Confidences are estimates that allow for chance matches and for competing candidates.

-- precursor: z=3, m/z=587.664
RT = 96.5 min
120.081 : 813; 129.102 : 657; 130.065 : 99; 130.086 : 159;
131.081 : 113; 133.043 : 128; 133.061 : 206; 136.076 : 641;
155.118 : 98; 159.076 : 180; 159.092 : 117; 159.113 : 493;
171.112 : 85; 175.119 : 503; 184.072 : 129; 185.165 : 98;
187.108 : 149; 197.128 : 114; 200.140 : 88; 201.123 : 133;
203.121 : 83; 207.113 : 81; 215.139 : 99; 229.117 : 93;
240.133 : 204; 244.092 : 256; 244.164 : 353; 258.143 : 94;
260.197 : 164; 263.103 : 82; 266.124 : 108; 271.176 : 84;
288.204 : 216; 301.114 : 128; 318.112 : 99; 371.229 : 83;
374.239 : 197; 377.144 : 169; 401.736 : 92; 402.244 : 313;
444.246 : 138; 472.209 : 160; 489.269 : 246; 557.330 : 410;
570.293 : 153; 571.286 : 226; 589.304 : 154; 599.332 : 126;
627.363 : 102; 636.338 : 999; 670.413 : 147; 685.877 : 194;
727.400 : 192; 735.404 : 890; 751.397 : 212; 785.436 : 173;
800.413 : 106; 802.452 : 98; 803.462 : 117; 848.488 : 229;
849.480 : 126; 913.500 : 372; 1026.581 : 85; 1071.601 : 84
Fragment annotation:
120.08 immonium F
129.10 y1-H2O
130.09 y1-NH3
159.11 a2
187.11 b2
201.12 internal ID-CO
229.12 internal ID
240.13 internal KE-H2O
244.09 internal DQ
258.14 internal KE
260.20 y2
263.10 internal FD
371.23 internal KEI
374.24 y3
377.14 internal FDN
444.25 b4
489.27 y4
557.33 b5
636.34 y5
670.41 b6
735.40 y6
751.40 b13++
785.44 b7
848.49 y7
913.50 b8
1026.58 b9
Proposed peptide: SVKEIIDQLVFDNLK
ID confidence: 99%
PTMs: none
Calculated mass: 1759.9720 Da
Explained intensity: 56%
Bond coverage: 11 of 14
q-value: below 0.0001
Source protein: Vitellogenin domain-containing protein (apobb.1, A0A8C4GX89)
Precursor neutral mass: 1759.970 Da
Order not shown by the fragments: S1-V2, K3-E4, L14-K15

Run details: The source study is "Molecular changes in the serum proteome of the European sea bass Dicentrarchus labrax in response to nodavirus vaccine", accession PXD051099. The sample material stems from Dicentrarchus labrax. Recorded for this sample: material: blood serum. Proteins were cut into peptides with trypsin. The peptides were measured on Orbitrap Exploris 480.